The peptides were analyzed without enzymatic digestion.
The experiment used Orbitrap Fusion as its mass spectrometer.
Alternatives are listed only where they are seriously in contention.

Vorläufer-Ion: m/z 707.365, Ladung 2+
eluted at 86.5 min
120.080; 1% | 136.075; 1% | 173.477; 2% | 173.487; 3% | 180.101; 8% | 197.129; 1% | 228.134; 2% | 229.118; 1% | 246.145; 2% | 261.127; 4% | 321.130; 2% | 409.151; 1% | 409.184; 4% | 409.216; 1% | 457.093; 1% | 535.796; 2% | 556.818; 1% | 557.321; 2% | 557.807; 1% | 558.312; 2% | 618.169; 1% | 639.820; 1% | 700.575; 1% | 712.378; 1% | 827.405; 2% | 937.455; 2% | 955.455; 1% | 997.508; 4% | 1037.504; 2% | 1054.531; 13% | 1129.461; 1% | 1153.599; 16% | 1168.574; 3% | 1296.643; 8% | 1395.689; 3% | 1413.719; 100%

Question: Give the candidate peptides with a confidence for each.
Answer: LM[Oxidation]VGGLDRYFQV
Certainty: almost certain, 99%

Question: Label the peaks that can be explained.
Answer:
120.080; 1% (immonium F) | 136.075; 1% (immonium Y) | 173.477; 2% (?) | 173.487; 3% (?) | 180.101; 8% (?) | 197.129; 1% (b2-CH4SO) | 228.134; 2% (y2-H2O) | 229.118; 1% (y2-NH3) | 246.145; 2% (y2) | 261.127; 4% (b2) | 321.130; 2% (?) | 409.151; 1% (?) | 409.184; 4% (?) | 409.216; 1% (?) | 457.093; 1% (?) | 535.796; 2% (?) | 556.818; 1% (?) | 557.321; 2% (?) | 557.807; 1% (?) | 558.312; 2% (?) | 618.169; 1% (?) | 639.820; 1% (b11-H2O++) | 700.575; 1% (?) | 712.378; 1% (y5) | 827.405; 2% (y6) | 937.455; 2% (?) | 955.455; 1% (?) | 997.508; 4% (y8) | 1037.504; 2% (y9-NH3) | 1054.531; 13% (y9) | 1129.461; 1% (?) | 1153.599; 16% (y10) | 1168.574; 3% (b10) | 1296.643; 8% (b11) | 1395.689; 3% (?) | 1413.719; 100% (parent)

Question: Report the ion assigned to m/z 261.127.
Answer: Peak m/z 261.127 -> b2: the first 2 residues (LM), charge 1+.